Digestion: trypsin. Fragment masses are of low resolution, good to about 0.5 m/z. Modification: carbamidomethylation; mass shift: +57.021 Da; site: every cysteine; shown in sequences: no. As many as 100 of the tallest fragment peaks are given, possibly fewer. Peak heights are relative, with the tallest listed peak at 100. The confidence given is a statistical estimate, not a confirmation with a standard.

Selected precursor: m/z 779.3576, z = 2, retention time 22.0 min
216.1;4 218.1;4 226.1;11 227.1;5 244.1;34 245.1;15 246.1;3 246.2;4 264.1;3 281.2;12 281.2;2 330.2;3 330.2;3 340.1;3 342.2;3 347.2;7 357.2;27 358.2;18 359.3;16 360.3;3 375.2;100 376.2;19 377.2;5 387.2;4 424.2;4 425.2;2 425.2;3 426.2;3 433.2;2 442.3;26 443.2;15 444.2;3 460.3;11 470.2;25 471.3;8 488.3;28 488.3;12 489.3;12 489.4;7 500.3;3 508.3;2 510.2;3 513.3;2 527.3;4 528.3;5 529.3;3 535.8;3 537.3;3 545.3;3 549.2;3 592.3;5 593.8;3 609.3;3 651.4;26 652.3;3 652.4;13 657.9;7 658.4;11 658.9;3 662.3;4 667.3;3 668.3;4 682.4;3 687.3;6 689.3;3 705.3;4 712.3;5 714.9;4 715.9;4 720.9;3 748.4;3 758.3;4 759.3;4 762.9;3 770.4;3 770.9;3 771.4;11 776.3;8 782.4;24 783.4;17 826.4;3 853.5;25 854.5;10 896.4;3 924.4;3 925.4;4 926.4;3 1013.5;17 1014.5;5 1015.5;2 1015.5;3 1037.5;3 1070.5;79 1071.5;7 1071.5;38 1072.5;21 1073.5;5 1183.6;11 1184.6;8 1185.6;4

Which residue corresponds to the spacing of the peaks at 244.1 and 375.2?
Peak-to-peak difference 131.1; matches methionine (M), residue mass 131.0.

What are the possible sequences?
{"ENMIGCAMYELVK": "high, 99%"}

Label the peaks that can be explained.
216.1 -> a2; 226.1 -> b2-H2O; 244.1 -> b2; 246.2 -> y2; 342.2 -> y3-NH3; 347.2 -> a3; 357.2 -> b3-H2O; 359.3 -> y3; 360.3 -> y3 isotope; 375.2 -> b3; 376.2 -> b3 isotope; 460.3 -> a4; 470.2 -> b4-H2O; 488.3 -> b4 or y4; 527.3 -> b5-H2O; 528.3 -> b5-NH3; 529.3 -> b5-NH3 isotope; 545.3 -> b5; 651.4 -> y5; 652.3 -> y5 isotope; 687.3 -> b6-H2O; 705.3 -> b6; 748.4 -> a7; 758.3 -> b7-H2O; 776.3 -> b7; 782.4 -> y6; 853.5 -> y7; 854.5 -> y7 isotope; 1013.5 -> y8; 1014.5 -> y8 isotope; 1070.5 -> y9; 1071.5 -> y9 isotope; 1183.6 -> y10; 1184.6 -> y10 isotope

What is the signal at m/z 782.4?
m/z 782.4, ion y6, the last 6 residues (MYELVK), charge 1+.

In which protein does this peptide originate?
V-type proton ATPase catalytic subunit A (VMA1, P17255), residues 39 to 51.

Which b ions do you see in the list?
b2, b3, b5, b6 and b7.